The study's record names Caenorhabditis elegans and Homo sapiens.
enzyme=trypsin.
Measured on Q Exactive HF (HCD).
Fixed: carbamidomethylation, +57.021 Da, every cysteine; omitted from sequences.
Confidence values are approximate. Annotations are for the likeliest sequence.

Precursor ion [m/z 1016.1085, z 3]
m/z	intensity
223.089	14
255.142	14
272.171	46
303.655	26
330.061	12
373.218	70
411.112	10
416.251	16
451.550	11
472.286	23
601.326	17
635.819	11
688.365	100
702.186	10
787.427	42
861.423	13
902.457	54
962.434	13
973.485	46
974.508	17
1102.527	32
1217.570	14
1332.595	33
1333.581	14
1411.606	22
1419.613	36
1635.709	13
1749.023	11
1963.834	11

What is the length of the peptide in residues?
The peptide has 30 residues.

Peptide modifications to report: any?
Nope.

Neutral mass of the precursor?
Neutral mass = 3 × (m/z − 1.00728) = 3045.304 Da.

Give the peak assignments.
y2 +PR at 272.171, y3 +T at 373.218, y4 +V at 472.286, y5 +E at 601.326, y6 +S at 688.365, y7 +V at 787.427, y8 +D at 902.457, y9 +A at 973.485, y10 +E at 1102.527, y11 +D at 1217.570, y12 +D at 1332.595, y13 +S at 1419.613, y15 +SE at 1635.709, b4 at 416.251, b9 at 861.423, b15 at 1411.606, y2-NH3 at 255.142

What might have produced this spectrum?
KVTSPSSSSSSSSSDSESDDEADVSEVTPR
Certainty: very strong, 99%

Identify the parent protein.
Isoform 2 of NADH dehydrogenase [ubiquinone] flavoprotein 3, mitochondrial (NDUFV3, P56181-2, Homo sapiens), residues 147 to 176.

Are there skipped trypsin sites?
missed=1; after K1.